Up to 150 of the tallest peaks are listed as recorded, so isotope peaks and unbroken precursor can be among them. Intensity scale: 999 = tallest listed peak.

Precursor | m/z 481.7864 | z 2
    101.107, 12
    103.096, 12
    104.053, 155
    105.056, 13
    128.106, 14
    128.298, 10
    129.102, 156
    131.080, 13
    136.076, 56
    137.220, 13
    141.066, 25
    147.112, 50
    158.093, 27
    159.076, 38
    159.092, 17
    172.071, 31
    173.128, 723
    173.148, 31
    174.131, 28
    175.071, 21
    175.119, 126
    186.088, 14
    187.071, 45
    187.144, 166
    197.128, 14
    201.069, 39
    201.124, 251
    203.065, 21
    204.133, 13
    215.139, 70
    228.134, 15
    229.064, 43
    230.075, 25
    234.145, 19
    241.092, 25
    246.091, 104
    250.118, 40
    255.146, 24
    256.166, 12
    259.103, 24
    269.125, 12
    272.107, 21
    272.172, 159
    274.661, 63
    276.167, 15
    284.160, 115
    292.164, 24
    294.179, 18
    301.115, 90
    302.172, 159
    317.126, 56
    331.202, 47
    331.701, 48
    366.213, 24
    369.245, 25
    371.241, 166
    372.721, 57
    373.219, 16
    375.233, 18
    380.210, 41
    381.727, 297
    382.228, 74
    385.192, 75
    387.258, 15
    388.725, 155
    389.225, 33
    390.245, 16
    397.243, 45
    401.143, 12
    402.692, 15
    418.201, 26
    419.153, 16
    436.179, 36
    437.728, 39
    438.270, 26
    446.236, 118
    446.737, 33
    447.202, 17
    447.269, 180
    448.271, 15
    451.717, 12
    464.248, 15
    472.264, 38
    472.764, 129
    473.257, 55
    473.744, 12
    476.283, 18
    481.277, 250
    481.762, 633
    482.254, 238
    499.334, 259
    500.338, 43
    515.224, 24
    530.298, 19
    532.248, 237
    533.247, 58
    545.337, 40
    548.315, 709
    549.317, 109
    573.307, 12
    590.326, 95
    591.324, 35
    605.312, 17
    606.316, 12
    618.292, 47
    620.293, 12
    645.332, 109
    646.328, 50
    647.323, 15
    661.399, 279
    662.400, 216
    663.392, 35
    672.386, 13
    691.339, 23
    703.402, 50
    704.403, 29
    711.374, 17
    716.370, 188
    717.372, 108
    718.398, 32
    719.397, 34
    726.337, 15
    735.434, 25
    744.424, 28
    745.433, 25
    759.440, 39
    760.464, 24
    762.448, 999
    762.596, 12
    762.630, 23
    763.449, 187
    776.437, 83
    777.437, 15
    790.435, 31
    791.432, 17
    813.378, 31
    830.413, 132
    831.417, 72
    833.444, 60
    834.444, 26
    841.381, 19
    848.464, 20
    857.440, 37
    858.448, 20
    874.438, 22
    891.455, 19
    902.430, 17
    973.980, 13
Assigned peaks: y1 at 175.119; y3 at 390.245; y4 at 447.269; y5 at 548.315; y5^2 at 274.661; y6 at 661.399; y6^2 at 331.202; y7 at 762.448; y7^2 at 381.727; y8^2 at 438.270; b2 at 201.124; b3 at 302.172; y1-17 at 158.093; y7-18^2 at 372.721; b3-18 at 284.160; b4-18 at 397.243; a2 at 173.128; int. TG-28 at 131.080; int. TG-18 at 141.066; int. TG at 159.076; int. IT-28 at 187.144; int. IT-18 at 197.128; int. IT at 215.139; imm K at 101.107; a2 isotope at 174.131; y7-18^2 isotope at 373.219; y7^2 isotope at 382.228; y4 isotope at 448.271; y5 isotope at 549.317; y6 isotope at 662.400; y7 isotope at 763.449
Proposed sequence: SITITGSKR (99%)
Theoretical neutral mass: 961.5556 Da
Bond coverage: 7 of 8
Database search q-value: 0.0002
Species: Cellulophaga lytica

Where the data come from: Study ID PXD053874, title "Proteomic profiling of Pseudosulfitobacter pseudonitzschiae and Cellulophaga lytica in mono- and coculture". Species in the dataset: Cellulophaga lytica and Pseudosulfitobacter pseudonitzschiae. Digestion: trypsin. For these measurements the instrument was Orbitrap Exploris 480 and fragmentation was done by HCD.